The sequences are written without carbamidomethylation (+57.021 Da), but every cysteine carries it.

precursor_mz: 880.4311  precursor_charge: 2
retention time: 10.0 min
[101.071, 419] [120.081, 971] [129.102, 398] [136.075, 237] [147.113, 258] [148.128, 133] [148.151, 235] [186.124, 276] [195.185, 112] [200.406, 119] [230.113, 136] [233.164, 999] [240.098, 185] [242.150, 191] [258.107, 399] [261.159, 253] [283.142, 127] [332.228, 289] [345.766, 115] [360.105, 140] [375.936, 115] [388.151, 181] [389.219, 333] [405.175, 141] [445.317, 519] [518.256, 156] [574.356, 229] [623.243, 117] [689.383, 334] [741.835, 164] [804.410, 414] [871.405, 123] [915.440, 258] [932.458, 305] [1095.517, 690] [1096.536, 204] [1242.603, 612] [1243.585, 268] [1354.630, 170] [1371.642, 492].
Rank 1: FLQEFYQDDELGKK
Match confidence: 99%
Not ruled out: -
Mods: none; Chemical formula: C81H118N18O26; Precursor mass error: +0.7 ppm; Matched intensity: 84%; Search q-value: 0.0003; Observed mass: 1758.848 Da; Order not shown by the fragments: F1-L2, G12-K13
Assignments: 147.113 (y1 +K); 332.228 (y3 +GK); 445.317 (y4 +L); 574.356 (y5 +E); 689.383 (y6 +D); 804.410 (y7 +D); 932.458 (y8 +Q); 1095.517 (y9 +Y); 1242.603 (y10 +F); 1371.642 (y11 +E); 261.159 (b2 +FL); 389.219 (b3 +Q); 518.256 (b4 +E); 129.102 (y1-18); 915.440 (y8-17); 1354.630 (y11-17); 741.835 (y12-17^2); 233.164 (a2); 186.124 (int. GK); 230.113 (int. QE-28); 240.098 (int. QE-18); 242.150 (int. LQ); 258.107 (int. QE); 360.105 (int. DDE); 405.175 (int. QEF); 101.071 (Imm-Q); 120.081 (Imm-F); 136.075 (Imm-Y)

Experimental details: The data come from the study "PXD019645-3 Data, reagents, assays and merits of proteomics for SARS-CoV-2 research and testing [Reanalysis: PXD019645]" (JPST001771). Sample conditions: material: cells. Peptides were generated by digestion with trypsin. Recorded on Orbitrap Fusion Lumos.